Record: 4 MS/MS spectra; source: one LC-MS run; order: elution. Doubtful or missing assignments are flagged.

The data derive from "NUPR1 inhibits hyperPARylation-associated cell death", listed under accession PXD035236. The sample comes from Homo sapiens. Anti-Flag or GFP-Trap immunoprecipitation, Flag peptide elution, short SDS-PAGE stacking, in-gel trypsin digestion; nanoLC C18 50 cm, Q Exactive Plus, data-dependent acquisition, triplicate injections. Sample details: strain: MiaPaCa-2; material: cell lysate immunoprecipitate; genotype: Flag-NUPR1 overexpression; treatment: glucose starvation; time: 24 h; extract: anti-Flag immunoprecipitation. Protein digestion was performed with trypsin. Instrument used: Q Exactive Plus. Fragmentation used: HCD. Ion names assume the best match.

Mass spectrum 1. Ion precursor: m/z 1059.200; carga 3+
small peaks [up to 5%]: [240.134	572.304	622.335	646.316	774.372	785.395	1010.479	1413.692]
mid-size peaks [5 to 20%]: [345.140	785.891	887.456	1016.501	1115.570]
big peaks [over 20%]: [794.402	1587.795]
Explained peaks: no assignments
Candidate sequences: not identified

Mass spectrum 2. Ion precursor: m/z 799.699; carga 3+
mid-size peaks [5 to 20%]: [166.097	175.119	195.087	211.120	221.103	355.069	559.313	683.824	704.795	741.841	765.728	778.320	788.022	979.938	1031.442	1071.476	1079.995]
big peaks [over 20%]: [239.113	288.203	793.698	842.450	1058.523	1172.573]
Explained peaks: 175.12 -> y1, 288.20 -> y2, 559.31 -> y5, 842.45 -> y7, 1058.52 -> y9, 1172.57 -> y10, 683.82 -> y12(2+), 979.94 -> y17(2+), 1080.00 -> y19(2+), 239.11 -> b2, 1031.44 -> b9, 778.32 -> b14(2+), 1071.48 -> y19-17(2+), 221.10 -> b2-18, 704.80 -> b13-18(2+), 211.12 -> a2, 793.70 -> p-18(3+), 195.09 -> int. GH
Candidate sequences: {"HTTVFDNTN(deam)GHNSEPWAAELR": 0.85, "something else": 0.15}

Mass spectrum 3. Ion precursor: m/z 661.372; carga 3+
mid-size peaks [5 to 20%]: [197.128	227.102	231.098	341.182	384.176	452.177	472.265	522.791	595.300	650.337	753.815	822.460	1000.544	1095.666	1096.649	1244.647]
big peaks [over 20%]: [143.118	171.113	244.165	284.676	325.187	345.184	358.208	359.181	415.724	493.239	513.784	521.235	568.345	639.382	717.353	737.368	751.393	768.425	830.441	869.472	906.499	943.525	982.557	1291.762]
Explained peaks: 244.17 -> y2, 358.21 -> y3, 568.35 -> y5, 284.68 -> y5(2+), 639.38 -> y6, 768.43 -> y7, 869.47 -> y8, 982.56 -> y9, 906.50 -> y16(2+), 171.11 -> b2, 1000.54 -> b9, 341.18 -> y3-17, 751.39 -> y7-17, 143.12 -> a2, 227.10 -> int. PE, 231.10 -> int. TE, 325.19 -> int. PLN, 717.35 -> int. PEE(me)HPI
Candidate sequences: {"VAPEE(me)HPILLTEAPLNPK": 0.20, "VAPE(me)EHPILLTEAPLNPK": 0.20, "something else": 0.60}
The peaks do not settle the modification site.

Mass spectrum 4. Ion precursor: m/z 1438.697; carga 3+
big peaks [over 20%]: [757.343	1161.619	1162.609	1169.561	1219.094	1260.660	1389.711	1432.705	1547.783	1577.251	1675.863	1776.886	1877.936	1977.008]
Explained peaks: 1161.62 -> y11, 1260.66 -> y12, 1389.71 -> y13, 1547.78 -> y15, 1675.86 -> y16, 1776.89 -> y17, 1877.94 -> y18, 1977.01 -> y19, 1432.71 -> y27(2+), 757.34 -> b6, 1169.56 -> b19(2+), 1219.09 -> b20(2+), 1577.25 -> b27(2+)
Candidate sequences: {"NREELDKYWSQ(deam)QIEESTTVVTTQSAEVGAAETTLTELR": 0.35, "NREELDKYWSQQ(deam)IEESTTVVTTQSAEVGAAETTLTELR": 0.35, "NREELDKYWSQQIEESTTVVTTQSAEVGAAETTLTELR as its M+1 isotope": 0.05, "something else": 0.25}